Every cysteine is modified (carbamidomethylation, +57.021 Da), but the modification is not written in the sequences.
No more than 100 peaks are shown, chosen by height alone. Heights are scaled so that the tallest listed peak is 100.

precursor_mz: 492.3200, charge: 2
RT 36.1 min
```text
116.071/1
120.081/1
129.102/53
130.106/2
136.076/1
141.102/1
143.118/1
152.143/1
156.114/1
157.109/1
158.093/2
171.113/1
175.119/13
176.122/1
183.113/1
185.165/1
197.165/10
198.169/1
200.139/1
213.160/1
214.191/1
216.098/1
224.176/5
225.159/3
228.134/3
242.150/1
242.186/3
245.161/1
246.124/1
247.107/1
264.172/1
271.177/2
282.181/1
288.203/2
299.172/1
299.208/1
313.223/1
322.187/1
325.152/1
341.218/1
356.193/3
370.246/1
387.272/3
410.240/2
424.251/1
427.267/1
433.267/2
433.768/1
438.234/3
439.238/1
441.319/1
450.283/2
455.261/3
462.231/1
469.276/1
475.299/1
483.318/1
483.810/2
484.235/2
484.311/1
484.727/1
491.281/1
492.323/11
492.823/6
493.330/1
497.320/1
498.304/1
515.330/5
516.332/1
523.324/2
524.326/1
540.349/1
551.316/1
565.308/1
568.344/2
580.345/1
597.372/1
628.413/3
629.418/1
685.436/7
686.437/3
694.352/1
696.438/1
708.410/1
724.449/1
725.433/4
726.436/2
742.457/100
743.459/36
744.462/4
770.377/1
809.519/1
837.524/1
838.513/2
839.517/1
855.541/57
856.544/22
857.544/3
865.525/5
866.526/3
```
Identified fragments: y1 at 175.12, y2 at 288.20, y3 at 387.27, y4 at 515.33, y5 at 628.41, y6 at 685.44, y7 at 742.46, y8 at 855.54, b2 at 242.19, b3 at 299.21, b6 at 597.37, b7 at 696.44, b8 at 809.52, y1-H2O at 157.11, y1-NH3 at 158.09, y2-NH3 at 271.18, y3-NH3 at 370.25, y4-H2O at 497.32, y4-NH3 at 498.30, y7-NH3 at 725.43, y8-NH3 at 838.51, b2-H2O at 224.18, b2-NH3 at 225.16, b3-NH3 at 282.18, b6-NH3 at 580.35, a2 at 214.19, precursor-H2O++ at 483.32, precursor-NH3++ at 483.81, precursor++ at 492.32, internal LG-CO at 143.12, internal LG at 171.11, internal VL-CO at 185.17, internal QV-CO at 200.14, internal VL at 213.16, internal QV at 228.13, internal LQ at 242.15, internal GLQ at 299.17, internal LQV at 341.22, internal GGLQ at 356.19, y1 iso1 at 176.12, precursor-NH3++ iso1 at 484.31, precursor++ iso1 at 492.82, y4 iso1 at 516.33, y5 iso1 at 629.42, y6 iso1 at 686.44, y7-NH3 iso1 at 726.44, y7 iso1 at 743.46, y7 iso2 at 744.46, y8-NH3 iso1 at 839.52, y8 iso1 at 856.54, y8 iso2 at 857.54
Peptide matches:
  KLGGLQVLR: 0.99
Formula: C44H82N14O11
Precursor mass error: -3.4 ppm
Bonds covered: 8 of 8
Source protein: Nucleotide exchange factor SIL1 (SIL1, Q9H173)
Order not shown by the fragments: none

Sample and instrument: Taxon: Homo sapiens. The peptide ions were fragmented by HCD.